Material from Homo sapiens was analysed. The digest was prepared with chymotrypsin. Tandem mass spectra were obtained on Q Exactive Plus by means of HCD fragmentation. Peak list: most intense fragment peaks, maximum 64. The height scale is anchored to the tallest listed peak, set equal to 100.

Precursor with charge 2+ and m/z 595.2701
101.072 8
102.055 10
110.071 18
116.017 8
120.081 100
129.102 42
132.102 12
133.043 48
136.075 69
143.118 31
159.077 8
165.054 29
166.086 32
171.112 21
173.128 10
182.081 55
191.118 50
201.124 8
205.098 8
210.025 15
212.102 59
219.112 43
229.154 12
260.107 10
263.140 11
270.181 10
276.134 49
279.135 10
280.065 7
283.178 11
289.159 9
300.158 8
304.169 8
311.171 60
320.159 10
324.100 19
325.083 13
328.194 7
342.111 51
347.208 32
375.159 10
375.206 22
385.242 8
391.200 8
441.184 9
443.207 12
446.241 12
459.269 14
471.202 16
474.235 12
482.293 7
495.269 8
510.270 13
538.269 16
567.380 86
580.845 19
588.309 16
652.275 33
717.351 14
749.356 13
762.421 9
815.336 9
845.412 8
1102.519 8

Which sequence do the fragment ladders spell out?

Charge 2+ and m/z 595.2701 put the neutral mass of the precursor at 1188.526 Da.

From a start of water plus a proton (19.018), the y ions read from the C-terminal end:
y1 182.081: +163.063 = Y
y2 342.111: +160.030 = C(+57.02)
y3 441.184: +99.073 = V
y5 652.275: +211.091 = a gap that could be N + P
y6 815.336: +163.061 = Y
Remaining mass between the last y ion and MH+: 374.20 = a stretch that the mass alone does not identify

b series, read from the N-terminus, starting from a proton (1.007):
b2 219.112: +218.105 = a gap that could be A + F
b3 276.134: +57.022 = G
b4 375.206: +99.072 = V
b5 538.269: +163.063 = Y
b7 749.356: +211.087 = a gap that could be N + P
Difference between MH+ less water and the last b ion: 422.17 = a stretch that the mass alone does not identify

Partial sequence: [gap 218.105]GVY[gap 211.087]VC[Carbamidomethyl]Y.

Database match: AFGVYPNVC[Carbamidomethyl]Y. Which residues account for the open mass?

- AF: calculated 218.106, observed 218.105
- PN: calculated 211.096, observed 211.087
Peptide mass: 1188.527 Da (calculated).

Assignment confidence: secure
Fragment annotation: 120.081 [imm. F], 133.043 [imm. C(cam)], 136.075 [imm. Y], 182.081 [y1], 191.118 [a2], 219.112 [b2], 276.134 [b3], 311.171 [internal PNV], 320.159 [internal GVY], 324.100 [y2-18], 342.111 [y2], 347.208 [a4], 375.206 [b4], 441.184 [y3], 471.202 [internal PNVC[Carbamidomethyl]], 474.235 [internal VYPN], 510.270 [a5], 538.269 [b5], 652.275 [y5], 749.356 [b7], 815.336 [y6]